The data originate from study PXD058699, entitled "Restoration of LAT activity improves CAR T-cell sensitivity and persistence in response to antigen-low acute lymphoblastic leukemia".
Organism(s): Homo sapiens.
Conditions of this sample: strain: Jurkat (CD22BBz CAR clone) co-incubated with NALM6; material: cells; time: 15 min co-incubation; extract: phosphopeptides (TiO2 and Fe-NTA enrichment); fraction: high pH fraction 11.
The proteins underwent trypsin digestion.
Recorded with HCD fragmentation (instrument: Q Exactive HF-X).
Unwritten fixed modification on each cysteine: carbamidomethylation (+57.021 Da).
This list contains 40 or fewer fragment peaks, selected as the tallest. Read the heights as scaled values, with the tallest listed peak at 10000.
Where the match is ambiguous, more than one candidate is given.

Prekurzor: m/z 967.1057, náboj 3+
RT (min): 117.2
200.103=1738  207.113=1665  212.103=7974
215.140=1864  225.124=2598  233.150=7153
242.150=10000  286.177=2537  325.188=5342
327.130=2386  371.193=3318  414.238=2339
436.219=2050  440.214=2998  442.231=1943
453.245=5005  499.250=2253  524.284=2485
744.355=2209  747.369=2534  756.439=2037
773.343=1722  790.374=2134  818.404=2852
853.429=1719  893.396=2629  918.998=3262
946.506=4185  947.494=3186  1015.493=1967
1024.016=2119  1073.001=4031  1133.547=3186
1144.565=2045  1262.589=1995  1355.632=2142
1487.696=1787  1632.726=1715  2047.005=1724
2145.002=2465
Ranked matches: {"S(+79.97)FCPIELNINGSPGAESDLATFCTSK(+4.03)": 0.45, "SFCPIELNINGS(+79.97)PGAESDLATFCTSK(+4.03)": 0.10}
Interpreted peaks for the first candidate: y_10 (1133.547), y_7 (818.404), y_6 (747.369), y_4 (499.250), y_14(2+) (744.355), y_11 (1262.589), y_14 (1487.696)